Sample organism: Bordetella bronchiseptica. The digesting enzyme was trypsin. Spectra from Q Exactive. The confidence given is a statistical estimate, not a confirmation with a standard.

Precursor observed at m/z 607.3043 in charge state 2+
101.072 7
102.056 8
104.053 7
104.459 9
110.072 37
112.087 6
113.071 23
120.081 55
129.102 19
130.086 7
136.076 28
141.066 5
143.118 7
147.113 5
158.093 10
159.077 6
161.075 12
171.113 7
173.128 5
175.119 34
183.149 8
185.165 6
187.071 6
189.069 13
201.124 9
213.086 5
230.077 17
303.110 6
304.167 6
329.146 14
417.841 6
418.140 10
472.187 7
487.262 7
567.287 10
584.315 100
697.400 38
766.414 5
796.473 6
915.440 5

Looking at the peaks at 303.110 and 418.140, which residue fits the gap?
Spacing 115.030 -> aspartate (D), residue mass 115.027.

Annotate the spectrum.
175.119,y1 +R
487.262,y5
584.315,y6 +P
697.400,y7 +L
796.473,y8 +V
189.069,b2 +GM
303.110,b3 +N
418.140,b4 +D
158.093,y1-NH3
567.287,y6-NH3
161.075,a2
141.066,internal SA-H2O
159.077,internal SA
230.077,internal ND
329.146,internal NDV
104.053,imm M
112.087,imm R-NH3

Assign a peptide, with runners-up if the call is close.
1. GMNDVLPGPSAR 0.99

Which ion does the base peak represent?
m/z 584.315 = y6; the last 6 residues (PGPSAR), charge 1+.

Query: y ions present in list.
y1, y5, y6, y7 and y8.

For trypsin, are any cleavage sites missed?
There are none.

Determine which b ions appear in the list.
b2, b3 and b4.